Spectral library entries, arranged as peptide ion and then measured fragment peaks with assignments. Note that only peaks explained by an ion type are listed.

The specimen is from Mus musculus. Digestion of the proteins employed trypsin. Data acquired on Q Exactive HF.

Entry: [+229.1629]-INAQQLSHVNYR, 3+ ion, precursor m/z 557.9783
101.072	37	Q immonium
110.072	70	H immonium
112.087	6	R-NH3 immonium
136.076	9	Y immonium
158.093	10	y1-NH3
175.119	28	y1
197.104	7	internal-SH-CO
200.103	4	internal-AQ
207.088	5	internal-SH-H2O
209.140	12	internal-HV-CO
214.119	6	internal-VN
225.099	32	internal-SH
230.171	58	whole tag
237.135	10	internal-HV
315.260	20	a1
321.156	11	y2-NH3
324.167	13	internal-SHV
338.182	13	y2
343.254	35	b1
344.680	12	y5^2
429.303	8	a2
435.199	13	y3-NH3
438.210	5	internal-SHVN
452.226	22	y3
457.298	100	b2
500.340	26	a3
528.335	62	b3
534.268	4	y4-NH3
551.295	44	y4
628.399	16	a4
656.394	52	b4
671.327	4	y5-NH3
688.354	23	y5
756.459	9	a5
757.382	4	y6-H2O
767.426	4	b5-NH3
775.386	44	y6
784.453	21	b5
888.473	13	y7
897.535	4	b6
984.570	3	b7
999.505	5	y8-NH3
1016.532	6	y8
Assignment confidence: 99%

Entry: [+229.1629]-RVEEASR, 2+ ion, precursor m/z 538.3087
102.056	12	E immonium
112.088	30	R-NH3 immonium
158.093	38	y1-NH3
175.119	86	y1
230.171	42	whole tag
245.125	11	y2-NH3
333.189	31	y3
372.216	9	b4^2
386.273	16	b1
451.250	6	b6^2
462.231	15	y4
468.315	11	b2-NH3
529.304	12	parent-H2O^2
529.794	100	parent-NH3^2
591.274	6	y5
597.357	23	b3-NH3
614.384	12	b3
690.343	28	y6
715.433	11	a4
726.400	33	b4-NH3
743.428	17	b4
797.439	15	b5-NH3
814.465	6	b5
Assignment confidence: 99%

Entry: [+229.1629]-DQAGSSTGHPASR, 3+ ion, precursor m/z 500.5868
101.072	3	Q immonium
110.072	100	H immonium
112.087	10	R-NH3 immonium
141.103	3	internal-PA-CO
145.060	2	internal-GS
158.093	9	y1-NH3
167.093	11	internal-GH-CO
169.097	7	internal-PA
175.119	39	y1
195.088	3	internal-GH
230.171	21	whole tag
235.120	2	internal-HP
245.125	3	y2-NH3
262.152	4	y2
316.163	3	y3-NH3
333.188	8	y3
345.197	17	b1
413.215	11	y4-NH3
430.241	72	y4
445.262	8	a2
473.256	24	b2
516.299	3	a3
544.294	12	b3
567.298	4	y5
601.316	21	b4
624.323	11	y6
660.353	4	a5
670.338	7	b5-H2O
688.348	14	b5
747.381	3	a6
757.368	8	b6-H2O
775.381	9	b6
812.404	4	y8
858.412	3	b7-H2O
876.423	3	b7
915.438	4	b8-H2O
933.450	5	b8
Assignment confidence: 99%

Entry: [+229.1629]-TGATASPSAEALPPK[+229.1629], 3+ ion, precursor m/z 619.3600
102.056	9	E immonium
157.097	8	internal-SP-CO
159.077	4	internal-AS
167.082	23	internal-SP-H2O
185.092	12	internal-SP
201.088	13	internal-AE
230.171	57	whole tag
237.168	10	y2^2
238.119	17	internal-ASP-H2O
254.114	9	internal-SPS-H2O
256.130	8	internal-ASP
272.124	4	internal-SPS
285.695	22	y3^2
331.219	6	b1
357.178	6	internal-TASP
359.251	3	y1-NH3
376.276	100	y1
385.173	16	internal-PSAE
388.242	5	b2
431.282	5	a3
456.210	4	internal-PSAEA
459.277	17	b3
473.329	93	y2
542.315	8	b4-H2O
552.374	5	y3-H2O
560.326	28	b4
570.383	79	y3
603.364	7	a5
631.363	58	b5
683.466	4	y4
690.399	14	a6
700.385	31	b6-H2O
718.395	97	b6
884.468	12	b8-H2O
902.481	12	b8
945.522	3	a9
973.518	9	b9
1102.562	12	b10
1173.598	6	b11
Assignment confidence: 99%